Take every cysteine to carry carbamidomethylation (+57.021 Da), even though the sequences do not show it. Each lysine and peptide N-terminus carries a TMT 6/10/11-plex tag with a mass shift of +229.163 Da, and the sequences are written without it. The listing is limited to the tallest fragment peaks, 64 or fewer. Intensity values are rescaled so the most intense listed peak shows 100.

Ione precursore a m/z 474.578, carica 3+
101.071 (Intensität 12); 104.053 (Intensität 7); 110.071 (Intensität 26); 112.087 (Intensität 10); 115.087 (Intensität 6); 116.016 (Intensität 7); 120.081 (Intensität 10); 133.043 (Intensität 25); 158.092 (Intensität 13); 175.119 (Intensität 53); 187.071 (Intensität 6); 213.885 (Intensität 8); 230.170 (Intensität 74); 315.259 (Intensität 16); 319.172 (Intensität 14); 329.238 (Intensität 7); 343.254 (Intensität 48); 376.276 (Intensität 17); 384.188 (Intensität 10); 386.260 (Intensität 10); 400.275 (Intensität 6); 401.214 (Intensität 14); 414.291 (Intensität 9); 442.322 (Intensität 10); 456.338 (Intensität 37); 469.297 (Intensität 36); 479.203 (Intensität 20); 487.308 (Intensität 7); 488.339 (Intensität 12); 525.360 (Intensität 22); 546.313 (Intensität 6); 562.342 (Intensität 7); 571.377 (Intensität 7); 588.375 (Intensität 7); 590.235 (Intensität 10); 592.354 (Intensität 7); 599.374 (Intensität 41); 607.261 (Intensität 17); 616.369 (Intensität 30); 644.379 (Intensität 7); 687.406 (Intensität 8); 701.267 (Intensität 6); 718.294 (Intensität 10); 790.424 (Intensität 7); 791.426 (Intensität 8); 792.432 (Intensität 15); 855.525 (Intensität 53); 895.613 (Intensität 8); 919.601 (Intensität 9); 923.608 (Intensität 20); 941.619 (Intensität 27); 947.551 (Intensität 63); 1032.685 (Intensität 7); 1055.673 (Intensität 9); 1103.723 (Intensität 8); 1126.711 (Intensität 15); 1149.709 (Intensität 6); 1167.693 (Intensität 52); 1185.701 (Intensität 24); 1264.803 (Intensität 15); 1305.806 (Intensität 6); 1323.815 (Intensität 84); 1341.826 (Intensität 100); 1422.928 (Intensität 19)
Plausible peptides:
1. IICAQQCSGR | 0.99
Mods: only the fixed ones
Formula: C54[13C]4H101N18[15N]O18S2
Calculated monoisotopic mass: 1420.7118 Da
Share of listed intensity explained: 32%
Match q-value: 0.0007
Protein: Epidermal growth factor receptor (EGFR, P00533)
Species: Homo sapiens
Precursor neutral mass: 1420.712 Da
Annotation:
- y(1), 175.119
- y(3), 319.172
- y(4), 479.203
- y(5), 607.261
- b(1), 343.254
- b(2), 456.338
- b(3), 616.369
- b(4), 687.406
- y(1)-NH3, 158.092
- y(5)-NH3, 590.235
- y(6)-NH3, 718.294
- a(1), 315.259
- a(3), 588.375
- imm(Q), 101.071
- imm(R-NH3), 112.087
- imm(C(cam)), 133.043
- intact tag, 230.170

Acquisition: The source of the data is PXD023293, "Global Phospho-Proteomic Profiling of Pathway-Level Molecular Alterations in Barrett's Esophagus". Taxonomy: Homo sapiens. Experimental condition: material: esophageal biopsy; multiplexed: Barrett's esophagus, paired adjacent normal and non-Barrett's control biopsies. Cleaved with trypsin. Mass spectrometer: Q Exactive HF-X. Processing: isotope clusters collapsed and converted to charge 1; other peaks left as measured.